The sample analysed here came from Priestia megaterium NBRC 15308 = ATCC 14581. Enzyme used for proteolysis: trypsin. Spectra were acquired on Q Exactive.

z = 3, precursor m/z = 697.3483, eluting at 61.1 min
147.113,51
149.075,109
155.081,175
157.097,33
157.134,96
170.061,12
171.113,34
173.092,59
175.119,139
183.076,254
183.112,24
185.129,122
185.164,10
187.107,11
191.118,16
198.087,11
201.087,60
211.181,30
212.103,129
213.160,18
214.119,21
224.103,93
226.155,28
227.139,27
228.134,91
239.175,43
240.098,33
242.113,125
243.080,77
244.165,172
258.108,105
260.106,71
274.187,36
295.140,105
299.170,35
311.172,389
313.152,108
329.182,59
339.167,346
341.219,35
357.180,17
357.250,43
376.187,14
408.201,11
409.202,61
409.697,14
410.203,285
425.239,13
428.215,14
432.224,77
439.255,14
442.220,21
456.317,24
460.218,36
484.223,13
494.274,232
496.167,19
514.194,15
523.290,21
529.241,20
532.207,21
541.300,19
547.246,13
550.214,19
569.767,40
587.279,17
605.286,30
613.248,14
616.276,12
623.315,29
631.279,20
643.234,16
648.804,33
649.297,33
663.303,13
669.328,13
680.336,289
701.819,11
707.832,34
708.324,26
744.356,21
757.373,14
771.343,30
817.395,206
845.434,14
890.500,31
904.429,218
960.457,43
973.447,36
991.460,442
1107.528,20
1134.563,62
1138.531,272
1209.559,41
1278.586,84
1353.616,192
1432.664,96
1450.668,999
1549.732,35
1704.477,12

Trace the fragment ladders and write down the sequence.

Given a precursor m/z of 697.3483 and a charge of 3+, the neutral mass equals 2089.023 Da.

From the C-terminus, the y series, with water plus one proton (19.018) as its origin:
y1 175.119: +156.101 = R
y2 274.187: +99.068 = V
y4 494.274: +220.087 = tentatively G + Y, order unknown
y5 623.315: +129.041 = E
y6 680.336: +57.021 = G
y7 817.395: +137.059 = H
y8 904.429: +87.034 = S
y9 991.460: +87.031 = S
y10 1138.531: +147.071 = F
y11 1209.559: +71.028 = A
y13 1353.616: +144.057 = tentatively G + S, order unknown
y14 1450.668: +97.052 = P
y15 1549.732: +99.064 = V
The whole peptide (MH+) lies 540.30 above the last y ion, matching a gap, left open

The b-ion series, read from the N-terminus, with a start of 1.007 (one proton):
b2 201.087: +200.080 = tentatively A + E, or C + P, order unknown
b3 258.108: +57.021 = G
b4 357.180: +99.072 = V
b5 428.215: +71.035 = A
b6 541.300: +113.085 = L/I

Sequence with mass gaps: <gap 200.080>GVALVP<gap 144.057>AFSSHGE<gap 220.087>VR. L = Leu or Ile.

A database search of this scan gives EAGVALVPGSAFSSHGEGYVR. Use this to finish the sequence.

200.080: EA, 200.080 by calculation
144.057: GS, 144.053 by calculation
220.087: GY, 220.085 by calculation
Peptide mass: 2089.023 Da (calculated).

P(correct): 99%
Peak assignments: 1450.668: y14 | 991.460: y9 | 339.167: b4-H2O | 680.336: y6 | 410.203: b5-H2O | 1138.531: y10 | 183.076: b2-H2O | 494.274: y4 | 904.429: y8 | 817.395: y7 | 1353.616: y13 | 155.081: internal PG | 175.119: y1 | 242.113: internal PGS | 185.129: internal AL | 313.152: internal PGSA | 258.108: b3 | 1432.664: y14-H2O | 157.134: internal AL-CO | 224.103: internal PGS-H2O | 228.134: internal AGV | 1278.586: y12-H2O | 409.202: y7++ | 201.087: b2 | 173.092: a2 | 329.182: a4 | 1209.559: y11 | 569.767: y10++ | 274.187: y2 | 460.218: internal PGSAF | 973.447: y9-H2O | 341.219: internal GVAL | 1549.732: y15 | 299.170: internal AGVA | 171.113: internal VA | 648.804: y12++ | 240.098: b3-H2O | 157.097: internal GV | 605.286: y11++ | 623.315: y5 | 523.290: b6-H2O | 541.300: b6 | 213.160: internal LV | 357.180: b4 | 428.215: b5 | 663.303: y6-NH3 | 185.164: internal LV-CO